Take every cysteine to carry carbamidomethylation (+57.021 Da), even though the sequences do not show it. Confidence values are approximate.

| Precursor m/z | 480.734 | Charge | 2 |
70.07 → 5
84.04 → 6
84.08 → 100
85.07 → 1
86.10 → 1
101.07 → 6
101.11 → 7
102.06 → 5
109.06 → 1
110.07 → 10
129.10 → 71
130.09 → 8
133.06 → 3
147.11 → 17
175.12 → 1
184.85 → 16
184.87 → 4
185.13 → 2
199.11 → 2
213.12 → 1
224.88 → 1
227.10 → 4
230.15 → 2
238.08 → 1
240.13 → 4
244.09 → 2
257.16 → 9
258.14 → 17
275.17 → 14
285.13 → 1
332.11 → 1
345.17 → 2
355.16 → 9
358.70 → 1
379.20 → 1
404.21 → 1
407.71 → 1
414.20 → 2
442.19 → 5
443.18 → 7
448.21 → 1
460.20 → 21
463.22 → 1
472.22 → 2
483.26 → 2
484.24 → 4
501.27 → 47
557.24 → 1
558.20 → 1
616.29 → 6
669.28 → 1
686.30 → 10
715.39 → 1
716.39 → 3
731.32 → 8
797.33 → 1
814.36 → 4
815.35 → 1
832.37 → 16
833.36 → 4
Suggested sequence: KTDDPEQK
P(correct): 0.99
Modifications: none
Monoisotopic mass: 959.4560 Da
Explained intensity: 86%
Bond coverage: 7 of 7
Neutral mass: 959.453 Da
Fragment matches:
70.07: Imm-P
84.04: Imm-E-H2O
84.08: Imm-K-NH3
101.07: Imm-Q
101.11: a1
102.06: Imm-E
129.10: y1-H2O
130.09: y1-NH3
147.11: y1
199.11: PE-CO internal
213.12: b2-NH3
227.10: PE internal
230.15: b2
257.16: y2-H2O
258.14: y2-NH3
275.17: y2
332.11: TDD internal
345.17: b3
355.16: PEQ internal
404.21: y3
442.19: b4-H2O
443.18: b4-NH3
460.20: b4
472.22: prec-NH3 2+
483.26: y4-H2O
484.24: y4-NH3
501.27: y4
616.29: y5
669.28: b6-NH3
686.30: b6
731.32: y6
797.33: b7-NH3
814.36: b7
832.37: y7

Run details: Organism of origin: Homo sapiens. Sample conditions: material: high-grade serous ovarian tumour tissue; clinical group: high-grade serous ovarian cancer. Protease for the digest: trypsin. For these spectra the fragmentation method was HCD.